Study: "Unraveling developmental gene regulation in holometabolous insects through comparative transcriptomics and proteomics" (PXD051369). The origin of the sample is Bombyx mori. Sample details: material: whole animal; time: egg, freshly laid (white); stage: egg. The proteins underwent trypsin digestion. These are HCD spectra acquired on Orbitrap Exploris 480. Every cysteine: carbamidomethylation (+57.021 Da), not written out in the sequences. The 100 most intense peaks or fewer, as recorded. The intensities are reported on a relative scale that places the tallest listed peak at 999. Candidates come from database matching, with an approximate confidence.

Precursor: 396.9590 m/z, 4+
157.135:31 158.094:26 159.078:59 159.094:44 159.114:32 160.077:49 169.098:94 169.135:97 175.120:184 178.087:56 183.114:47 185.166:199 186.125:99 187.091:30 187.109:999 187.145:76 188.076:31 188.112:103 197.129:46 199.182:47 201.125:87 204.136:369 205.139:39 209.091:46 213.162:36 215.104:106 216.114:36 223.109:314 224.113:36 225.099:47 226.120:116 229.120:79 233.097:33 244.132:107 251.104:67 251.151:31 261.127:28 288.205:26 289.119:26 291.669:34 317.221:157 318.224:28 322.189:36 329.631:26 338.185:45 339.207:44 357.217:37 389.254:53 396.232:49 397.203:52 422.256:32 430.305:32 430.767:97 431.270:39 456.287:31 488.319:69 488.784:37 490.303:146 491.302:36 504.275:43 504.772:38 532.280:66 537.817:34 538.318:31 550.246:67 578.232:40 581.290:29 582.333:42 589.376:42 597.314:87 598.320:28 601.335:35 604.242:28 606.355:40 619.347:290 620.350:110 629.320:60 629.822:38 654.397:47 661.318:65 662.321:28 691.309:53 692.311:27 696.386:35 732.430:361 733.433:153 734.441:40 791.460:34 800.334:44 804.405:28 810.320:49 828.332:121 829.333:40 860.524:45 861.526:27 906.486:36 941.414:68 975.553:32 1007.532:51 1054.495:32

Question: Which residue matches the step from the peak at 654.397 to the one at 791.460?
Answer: A difference of 137.063 is observed; it matches histidine (H), residue mass 137.059.

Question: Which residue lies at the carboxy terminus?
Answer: Lysine (K)

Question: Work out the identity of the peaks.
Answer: y3^2+ (159.114); y2-H2O (186.125); y2-NH3 (187.109); y2-NH3 iso1 (188.112); a2 (201.125); y2 (204.136); y2 iso1 (205.139); b2 (229.120); y3 (317.221); y3 iso1 (318.224); int. SHI (338.185); y4 (430.305); y9^2+ (504.275); y9^2+ iso1 (504.772); y11^2+ (629.320); y11^2+ iso1 (629.822); y6 (654.397); b6-H2O (661.318); b6-H2O iso1 (662.321); y7 (791.460); y8 (906.486); y9 (1007.532)

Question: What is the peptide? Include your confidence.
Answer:
1. IDVSYTDHSHIIGK | 0.99
Likely interfering peptide: IVDKLETTLR/3 at m/z 396.58, with y1 (175.120); b2 (213.162); y2 (288.205); y3 (389.254); b4 (456.287); y4 (490.303); y5 (619.347); y6 (732.430); y7 (860.524); y8 (975.553)